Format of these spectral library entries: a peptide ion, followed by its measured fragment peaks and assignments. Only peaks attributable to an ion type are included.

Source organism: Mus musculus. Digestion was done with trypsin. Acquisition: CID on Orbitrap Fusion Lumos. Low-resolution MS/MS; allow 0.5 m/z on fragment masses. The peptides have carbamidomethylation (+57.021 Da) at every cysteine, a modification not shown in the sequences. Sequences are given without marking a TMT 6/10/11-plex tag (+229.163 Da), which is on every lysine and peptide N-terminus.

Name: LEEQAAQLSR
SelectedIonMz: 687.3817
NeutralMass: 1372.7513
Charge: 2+
ions:
  343.3: 22  # b1+
  472.4: 38  # b2+
  601.5: 55  # b3+
  645.3: 53  # y6+
  646.4: 24  # y6+ 13C
  678.6: 100  # p-H2O++
  729.4: 30  # b4+
  773.5: 38  # y7+
  800.6: 37  # b5+
  871.5: 28  # b6+
  902.5: 44  # y8+
  999.6: 44  # b7+
  1031.6: 54  # y9+
  1112.7: 22  # b8+
  1199.7: 37  # b9+
Certainty: almost certain

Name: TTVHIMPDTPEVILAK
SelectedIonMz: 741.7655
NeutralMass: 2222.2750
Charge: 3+
ions:
  334.8: 29  # b4++
  376.3: 38  # y1+
  377.3: 11  # y1+ 13C
  391.3: 35  # b5++
  447.3: 73  # y2+
  448.4: 12  # y2+ 13C
  456.9: 33  # b6++
  531.4: 13  # b3+
  560.4: 63  # y3+
  561.4: 24  # y3+ 13C
  562.8: 15  # b8++
  604.5: 24  # b9-H2O++
  613.6: 23  # b9++
  652.9: 8  # b10-H2O++
  656.6: 70  # y10++
  668.4: 22  # b4+
  669.5: 9  # b4+ 13C
  673.5: 58  # y4+
  674.5: 20  # y4+ 13C
  726.6: 25  # b11++
  767.2: 8  # b12-H2O++
  772.6: 11  # y5+
  776.2: 100  # b12++
  781.5: 19  # b5+
  782.5: 9  # b5+ 13C
  832.3: 55  # b13++
  889.3: 95  # b14++
  912.6: 74  # b6+
  913.5: 35  # b6+ 13C
  924.8: 41  # b15++
  998.7: 39  # y7+
  999.7: 29  # y7+ 13C
  1099.8: 9  # y8+
  1124.7: 7  # b8+
  1225.7: 11  # b9+
  1226.6: 8  # b9+ 13C
  1311.9: 24  # y10+
  1312.9: 23  # y10+ 13C
Certainty: almost certain

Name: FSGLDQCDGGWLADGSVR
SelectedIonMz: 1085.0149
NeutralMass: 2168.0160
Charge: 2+
ions:
  377.3: 5  # b1+
  418.3: 38  # y4+
  464.3: 5  # b2+
  521.4: 6  # b3+
  717.5: 5  # y7+
  749.5: 71  # b5+
  750.6: 15  # b5+ 13C
  877.6: 12  # b6+
  960.6: 5  # y9+
  1017.6: 100  # y10+
  1018.6: 17  # y10+ 13C
  1037.5: 8  # b7+
  1132.7: 7  # y11+
  1152.6: 89  # b8+
  1153.5: 14  # b8+ 13C
  1209.6: 7  # b9+
  1266.7: 8  # b10+
  1292.7: 9  # y12+
  1402.7: 10  # y13-H2O+
  1403.7: 22  # y13-NH3+
  1404.7: 5  # y13-NH3+ 13C
  1420.7: 51  # y13+
  1421.7: 11  # y13+ 13C
  1424.7: 5  # a11+
  1452.7: 11  # b11+
  1535.8: 10  # y14+
  1565.8: 15  # b12+
  1636.8: 10  # b13+
  1705.9: 8  # y16+
  1751.9: 73  # b14+
  1752.9: 16  # b14+ 13C
  1792.9: 16  # y17+
Certainty: almost certain